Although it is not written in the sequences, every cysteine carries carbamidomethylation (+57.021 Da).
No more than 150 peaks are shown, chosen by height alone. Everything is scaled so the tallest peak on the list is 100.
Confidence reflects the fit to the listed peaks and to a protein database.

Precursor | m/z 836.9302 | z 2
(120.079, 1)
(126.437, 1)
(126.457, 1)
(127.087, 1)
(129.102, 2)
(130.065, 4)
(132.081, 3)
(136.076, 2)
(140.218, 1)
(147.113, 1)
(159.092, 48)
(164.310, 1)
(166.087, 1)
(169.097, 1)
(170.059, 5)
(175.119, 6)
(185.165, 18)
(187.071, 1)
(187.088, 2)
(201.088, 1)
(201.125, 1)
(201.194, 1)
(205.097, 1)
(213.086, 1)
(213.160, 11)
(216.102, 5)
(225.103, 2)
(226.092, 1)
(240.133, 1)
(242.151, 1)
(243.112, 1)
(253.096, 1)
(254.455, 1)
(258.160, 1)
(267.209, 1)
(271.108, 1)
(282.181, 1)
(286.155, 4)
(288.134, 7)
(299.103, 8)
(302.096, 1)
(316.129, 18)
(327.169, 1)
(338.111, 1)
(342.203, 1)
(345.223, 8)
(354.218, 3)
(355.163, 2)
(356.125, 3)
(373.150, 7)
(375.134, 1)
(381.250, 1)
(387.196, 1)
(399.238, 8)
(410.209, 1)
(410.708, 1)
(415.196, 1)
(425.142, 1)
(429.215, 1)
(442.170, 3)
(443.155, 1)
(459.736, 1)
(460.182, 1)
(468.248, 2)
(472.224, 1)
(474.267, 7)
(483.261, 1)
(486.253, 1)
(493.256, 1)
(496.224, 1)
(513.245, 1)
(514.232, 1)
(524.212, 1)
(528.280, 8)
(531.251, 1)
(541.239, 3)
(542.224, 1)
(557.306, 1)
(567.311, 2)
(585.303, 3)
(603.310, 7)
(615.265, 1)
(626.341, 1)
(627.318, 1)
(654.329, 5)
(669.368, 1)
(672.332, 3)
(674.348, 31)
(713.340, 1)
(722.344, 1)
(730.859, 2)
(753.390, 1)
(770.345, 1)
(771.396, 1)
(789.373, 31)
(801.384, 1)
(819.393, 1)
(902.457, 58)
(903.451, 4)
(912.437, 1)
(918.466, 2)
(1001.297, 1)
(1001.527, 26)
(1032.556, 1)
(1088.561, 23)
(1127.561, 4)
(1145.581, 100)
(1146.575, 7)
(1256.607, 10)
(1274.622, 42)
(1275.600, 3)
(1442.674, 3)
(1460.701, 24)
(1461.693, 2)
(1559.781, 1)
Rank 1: LVWEGSVLDAEEGIR, high
PTMs: none
Molecular formula: C74H117N19O25
Monoisotopic mass: 1671.8468 Da
Mass error: -0.6 ppm
Explained intensity: 83%
Bond coverage: 13 of 14
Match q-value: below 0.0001
Source protein: Citrate synthase (SMACR_02401, A0A8S8ZFM5)
Order not shown by the fragments: G13-I14
Peak assignments:
| m/z | ion |
|---|---|
| 175.119 | y1 |
| 345.223 | y3 |
| 474.267 | y4 |
| 603.310 | y5 |
| 674.348 | y6 |
| 789.373 | y7 |
| 902.457 | y8 |
| 1001.527 | y9 |
| 1088.561 | y10 |
| 1145.581 | y11 |
| 1274.622 | y12 |
| 1460.701 | y13 |
| 730.859 | y13^2 |
| 1559.781 | y14 |
| 213.160 | b2 |
| 399.238 | b3 |
| 528.280 | b4 |
| 585.303 | b5 |
| 672.332 | b6 |
| 771.396 | b7 |
| 1127.561 | y11-18 |
| 1256.607 | y12-18 |
| 722.344 | y13-17^2 |
| 654.329 | b6-18 |
| 753.390 | b7-18 |
| 185.165 | a2 |
| 557.306 | a5 |
| 187.071 | int(EG) |
| 201.088 | int(AE) |
| 258.160 | int(VW-28) |
| 286.155 | int(VW) |
| 288.134 | int(WE-28) |
| 316.129 | int(WE) |
| 373.150 | int(WEG) |
| 415.196 | int(VWE) |
| 460.182 | int(WEGS) |
| 159.092 | immonium W |
| 1146.575 | y11 iso1 |
| 1461.693 | y13 iso1 |

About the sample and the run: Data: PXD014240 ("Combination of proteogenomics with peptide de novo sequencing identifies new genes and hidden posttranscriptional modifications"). Derived from Sordaria macrospora. Conditions of this sample: strain: R19027 (wild type); genotype: wild type; genome: PRJNA391581; material: mycelium; time: 7 days; medium: BMM liquid medium; method: trypsin digestion, pH 8. Protease: trypsin.